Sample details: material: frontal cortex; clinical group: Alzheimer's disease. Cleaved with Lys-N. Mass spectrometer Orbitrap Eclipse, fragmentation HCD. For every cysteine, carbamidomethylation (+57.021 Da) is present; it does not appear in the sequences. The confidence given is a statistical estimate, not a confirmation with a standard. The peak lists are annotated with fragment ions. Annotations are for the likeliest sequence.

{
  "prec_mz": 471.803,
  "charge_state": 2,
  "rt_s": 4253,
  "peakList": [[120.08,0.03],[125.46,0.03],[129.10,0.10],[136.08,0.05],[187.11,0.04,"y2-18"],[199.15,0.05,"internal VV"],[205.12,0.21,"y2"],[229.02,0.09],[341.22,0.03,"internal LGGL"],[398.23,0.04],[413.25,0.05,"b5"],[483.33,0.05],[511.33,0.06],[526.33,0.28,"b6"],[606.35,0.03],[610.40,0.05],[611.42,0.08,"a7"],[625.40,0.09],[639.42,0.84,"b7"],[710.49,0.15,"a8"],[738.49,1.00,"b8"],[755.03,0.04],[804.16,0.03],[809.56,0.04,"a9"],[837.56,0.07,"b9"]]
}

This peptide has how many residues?
Its length is 10 residues.

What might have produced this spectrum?
1. KGLGGLIVVS: 0.99

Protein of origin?
Isoaspartyl peptidase/L-asparaginase (ASRGL1, Q7L266), residues 260 to 269.

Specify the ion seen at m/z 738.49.
For m/z 738.49, the assignment is b8: the first 8 residues (KGLGGLIV), charge 1+.